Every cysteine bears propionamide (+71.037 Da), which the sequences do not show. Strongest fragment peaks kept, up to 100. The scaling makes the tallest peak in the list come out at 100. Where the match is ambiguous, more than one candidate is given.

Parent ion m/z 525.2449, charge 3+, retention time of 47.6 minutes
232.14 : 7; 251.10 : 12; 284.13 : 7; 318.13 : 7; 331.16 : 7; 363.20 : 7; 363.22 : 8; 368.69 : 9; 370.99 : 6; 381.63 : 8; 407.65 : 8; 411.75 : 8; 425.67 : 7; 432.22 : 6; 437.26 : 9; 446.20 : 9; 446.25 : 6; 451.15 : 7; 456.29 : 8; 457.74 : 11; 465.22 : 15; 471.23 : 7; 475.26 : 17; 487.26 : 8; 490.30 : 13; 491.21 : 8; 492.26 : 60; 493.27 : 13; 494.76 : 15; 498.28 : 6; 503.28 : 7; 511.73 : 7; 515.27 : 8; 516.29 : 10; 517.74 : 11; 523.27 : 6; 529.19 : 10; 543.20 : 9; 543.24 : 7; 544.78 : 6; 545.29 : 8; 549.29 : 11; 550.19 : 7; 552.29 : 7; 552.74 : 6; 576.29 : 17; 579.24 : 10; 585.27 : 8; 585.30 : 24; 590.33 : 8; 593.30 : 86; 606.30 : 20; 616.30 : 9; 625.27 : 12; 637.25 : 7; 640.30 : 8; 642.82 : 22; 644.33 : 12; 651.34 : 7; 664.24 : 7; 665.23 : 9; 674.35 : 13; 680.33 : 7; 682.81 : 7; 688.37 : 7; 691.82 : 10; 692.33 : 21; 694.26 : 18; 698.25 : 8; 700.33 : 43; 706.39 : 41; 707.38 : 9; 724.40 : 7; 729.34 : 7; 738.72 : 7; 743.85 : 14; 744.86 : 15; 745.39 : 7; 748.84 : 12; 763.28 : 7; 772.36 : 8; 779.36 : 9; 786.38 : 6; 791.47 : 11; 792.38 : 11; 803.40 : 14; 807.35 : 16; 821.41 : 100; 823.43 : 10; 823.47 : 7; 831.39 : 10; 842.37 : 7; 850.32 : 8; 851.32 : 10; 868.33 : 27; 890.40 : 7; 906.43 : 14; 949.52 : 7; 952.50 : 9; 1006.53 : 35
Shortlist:
1. SSDDYGKDLTSVMR (prob. 0.99)
Modified residues: none | Molecular formula: C64H104N18O26S | Monoisotopic mass: 1572.7090 Da | Precursor mass error: +2.5 ppm | Protein's organism: Homo sapiens | Precursor neutral mass: 1572.713 Da | Order not shown by the fragments: S11-R14
Ions assigned: 425.67 [b8-H2O^2+] | 475.26 [y8^2+] | 491.21 [b9^2+] | 492.26 [y4] | 494.76 [y9-H2O^2+] | 550.19 [b5-H2O] | 576.29 [y5-NH3] | 585.30 [y10^2+] | 593.30 [y5] | 642.82 [y11^2+] | 688.37 [y6-H2O] | 691.82 [y12-NH3^2+] | 700.33 [y12^2+] | 706.39 [y6] | 743.85 [y13^2+] | 803.40 [y7-H2O] | 821.41 [y7] | 850.32 [b8-H2O] | 868.33 [b8] | 949.52 [y8] | 1006.53 [y9]

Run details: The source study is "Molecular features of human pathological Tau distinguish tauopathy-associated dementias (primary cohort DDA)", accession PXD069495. The specimen is from Homo sapiens. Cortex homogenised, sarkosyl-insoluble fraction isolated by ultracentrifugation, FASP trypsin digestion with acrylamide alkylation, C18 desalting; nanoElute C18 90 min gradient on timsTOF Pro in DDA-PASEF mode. Conditions of this sample: material: cerebral cortex; clinical group: Alzheimer disease; extract: sarkosyl-insoluble fraction. Proteins were digested with trypsin. Instrument for these spectra: timsTOF Pro.